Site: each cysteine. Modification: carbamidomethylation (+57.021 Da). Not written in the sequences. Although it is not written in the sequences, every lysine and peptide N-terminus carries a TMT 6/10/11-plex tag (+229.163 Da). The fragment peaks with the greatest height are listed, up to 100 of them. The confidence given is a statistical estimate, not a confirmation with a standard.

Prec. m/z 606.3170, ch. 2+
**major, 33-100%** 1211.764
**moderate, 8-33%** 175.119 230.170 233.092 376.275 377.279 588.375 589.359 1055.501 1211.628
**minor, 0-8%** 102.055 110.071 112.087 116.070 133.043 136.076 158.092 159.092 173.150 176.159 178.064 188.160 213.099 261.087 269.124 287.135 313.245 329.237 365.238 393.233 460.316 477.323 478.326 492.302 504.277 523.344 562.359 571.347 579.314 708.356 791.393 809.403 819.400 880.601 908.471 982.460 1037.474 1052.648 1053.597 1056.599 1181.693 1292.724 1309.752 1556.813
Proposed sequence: YWETVER, 0.90
Formula: C53[13C]4H83N12[15N]O16 | Calculated monoisotopic mass: 1210.6185 Da | Explained intensity: 26% | Cleavages seen: 6 of 6 | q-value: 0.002 | Protein match: Acetyl-coenzyme A synthetase 2-like, mitochondrial (ACSS1, Q9NUB1) | Species: Homo sapiens
Ions assigned: {"Imm-E": 102.06, "Imm-R-NH3": 112.09, "Imm-Y": 136.08, "y1-NH3": 158.09, "Imm-W": 159.09, "y1": 175.12, "cleaved tag": 230.17, "y2-NH3": 287.14, "a1": 365.24, "b1": 393.23, "y4": 504.28, "b2": 579.31, "b3": 708.36, "b4-H2O": 791.39, "b4": 809.40, "y6": 819.40, "b5": 908.47, "precursor": 1211.63}

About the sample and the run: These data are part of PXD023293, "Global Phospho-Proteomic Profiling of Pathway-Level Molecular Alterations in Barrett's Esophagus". Biological source: Homo sapiens. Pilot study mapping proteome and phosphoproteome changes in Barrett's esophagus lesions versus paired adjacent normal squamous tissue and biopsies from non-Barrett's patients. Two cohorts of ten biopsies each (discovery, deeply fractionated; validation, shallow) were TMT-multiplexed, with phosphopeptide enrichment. The sample: material: esophageal biopsy; multiplexed: Barrett's esophagus, paired adjacent normal and non-Barrett's control biopsies. Proteins were digested with trypsin. Measurements were performed with Q Exactive HF-X as the instrument. Processing: isotope clusters collapsed and converted to charge 1; other peaks left as measured.